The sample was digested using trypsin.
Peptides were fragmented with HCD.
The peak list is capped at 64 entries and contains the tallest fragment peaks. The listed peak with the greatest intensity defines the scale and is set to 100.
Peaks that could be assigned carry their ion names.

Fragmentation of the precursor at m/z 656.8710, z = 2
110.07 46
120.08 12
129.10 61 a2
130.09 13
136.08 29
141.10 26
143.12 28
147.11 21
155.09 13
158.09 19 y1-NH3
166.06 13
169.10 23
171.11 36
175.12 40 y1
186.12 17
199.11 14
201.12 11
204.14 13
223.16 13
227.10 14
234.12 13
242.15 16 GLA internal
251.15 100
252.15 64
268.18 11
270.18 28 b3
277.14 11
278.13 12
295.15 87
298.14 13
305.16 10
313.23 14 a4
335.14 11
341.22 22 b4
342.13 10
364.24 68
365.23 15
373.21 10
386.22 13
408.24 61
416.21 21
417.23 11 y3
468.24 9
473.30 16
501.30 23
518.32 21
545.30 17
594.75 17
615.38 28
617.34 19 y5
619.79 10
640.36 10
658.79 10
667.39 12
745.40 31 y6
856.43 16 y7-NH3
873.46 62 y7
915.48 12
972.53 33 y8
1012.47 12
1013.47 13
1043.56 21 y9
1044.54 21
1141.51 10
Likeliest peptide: VGLAVQQTVNQR (prob. 99%)
Chemical formula: C55H97N19O18
Theoretical neutral mass: 1311.7259 Da
Matched intensity: 26%
Bond coverage: 7 of 11